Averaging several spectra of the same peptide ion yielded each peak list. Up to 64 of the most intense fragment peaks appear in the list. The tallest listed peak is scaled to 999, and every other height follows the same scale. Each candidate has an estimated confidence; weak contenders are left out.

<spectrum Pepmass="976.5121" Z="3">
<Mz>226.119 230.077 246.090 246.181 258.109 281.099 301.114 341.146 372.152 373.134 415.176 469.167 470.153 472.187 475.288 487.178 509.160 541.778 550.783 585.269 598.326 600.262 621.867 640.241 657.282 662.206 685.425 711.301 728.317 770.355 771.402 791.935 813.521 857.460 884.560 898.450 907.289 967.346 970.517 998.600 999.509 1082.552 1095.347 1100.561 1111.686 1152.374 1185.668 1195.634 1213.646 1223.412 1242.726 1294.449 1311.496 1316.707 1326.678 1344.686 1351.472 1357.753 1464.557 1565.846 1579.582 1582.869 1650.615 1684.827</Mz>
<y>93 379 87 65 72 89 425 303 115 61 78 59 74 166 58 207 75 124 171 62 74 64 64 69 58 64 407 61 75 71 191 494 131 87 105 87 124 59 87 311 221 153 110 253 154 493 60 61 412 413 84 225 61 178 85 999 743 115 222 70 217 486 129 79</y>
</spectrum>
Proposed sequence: ERLSLGDLDTLMPQ[+0.9840]DMINAKPISAAVK [confident]
Chemical formula: C126H215N33O42S2
Share of listed intensity explained: 40%
Cleavages seen: 14 of 26
Protein: DNA-directed RNA polymerase subunit beta (rpoB, P0A8V2)
Organism: Escherichia coli
Fragment matches: 246.18 [y2+], 475.29 [y5+], 685.43 [y7+], 813.52 [y8+], 884.56 [y9+], 998.60 [y10+], 1111.69 [y11+], 1242.73 [y12+], 621.87 [y12++], 1357.75 [y13+], 771.40 [b7+], 999.51 [b9+], 1100.56 [b10+], 550.78 [b10++], 1213.65 [b11+], 1344.69 [b12+], 1565.85 [y15-H2O+], 1082.55 [b10-H2O+], 541.78 [b10-H2O++], 1195.63 [b11-H2O+], 598.33 [b11-H2O++], 1326.68 [b12-H2O+], 1316.71 [a12+], 970.52 [prec-H2O+++]

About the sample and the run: Species sampled: Escherichia coli. Fragmentation technique: HCD.